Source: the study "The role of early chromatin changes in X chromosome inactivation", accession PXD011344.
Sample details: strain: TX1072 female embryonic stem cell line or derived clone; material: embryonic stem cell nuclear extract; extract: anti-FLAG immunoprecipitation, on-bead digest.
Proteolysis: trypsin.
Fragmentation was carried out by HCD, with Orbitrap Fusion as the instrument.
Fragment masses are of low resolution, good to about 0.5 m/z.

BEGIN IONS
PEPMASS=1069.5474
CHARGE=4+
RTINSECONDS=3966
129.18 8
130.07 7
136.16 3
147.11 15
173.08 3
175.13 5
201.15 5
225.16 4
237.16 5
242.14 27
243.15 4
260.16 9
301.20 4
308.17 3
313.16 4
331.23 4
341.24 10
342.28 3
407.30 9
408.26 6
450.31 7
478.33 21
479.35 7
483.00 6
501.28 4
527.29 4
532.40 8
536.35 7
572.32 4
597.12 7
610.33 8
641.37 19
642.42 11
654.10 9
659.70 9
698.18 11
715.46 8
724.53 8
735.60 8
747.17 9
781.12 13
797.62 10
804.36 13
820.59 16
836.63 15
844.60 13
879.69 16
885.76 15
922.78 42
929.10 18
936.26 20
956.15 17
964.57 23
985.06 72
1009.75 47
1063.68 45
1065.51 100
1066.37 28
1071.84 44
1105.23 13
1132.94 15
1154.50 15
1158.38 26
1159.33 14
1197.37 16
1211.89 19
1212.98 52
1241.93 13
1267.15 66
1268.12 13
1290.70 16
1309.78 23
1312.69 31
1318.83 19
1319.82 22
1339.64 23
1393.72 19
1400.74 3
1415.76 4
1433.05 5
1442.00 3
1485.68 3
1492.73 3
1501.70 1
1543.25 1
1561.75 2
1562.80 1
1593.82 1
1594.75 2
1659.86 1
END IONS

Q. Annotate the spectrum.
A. [(129.18, "y1-H2O+"), (136.16, "immonium Y"), (147.11, "y1+"), (225.16, "b2-NH3+"), (242.14, "b2+"), (260.16, "y2+"), (313.16, "a3+"), (341.24, "b3+"), (407.30, "y3+"), (450.31, "a4+"), (478.33, "b4+"), (479.35, "b4+ 13C"), (483.00, "y8++"), (532.40, "y9++"), (536.35, "y4+"), (610.33, "b10++"), (641.37, "b5+"), (654.10, "y11++"), (659.70, "b11++"), (735.60, "y6+"), (747.17, "y13++ or b19+++"), (797.62, "y14++"), (804.36, "b6+"), (836.63, "y7+"), (964.57, "y8+"), (1063.68, "y9+"), (1071.84, "b28+++"), (1132.94, "y20++"), (1197.37, "y21++"), (1290.70, "b34+++ or a11+"), (1312.69, "y34+++"), (1339.64, "b35+++ or y35-H2O+++"), (1393.72, "y12+"), (1442.00, "b25++"), (1492.73, "y13+"), (1593.82, "y14+")]

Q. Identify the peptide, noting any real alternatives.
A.
* IQVHYYEDGNVQLVSHKDIQDSLTVSNEVQTAKEFIK: 0.99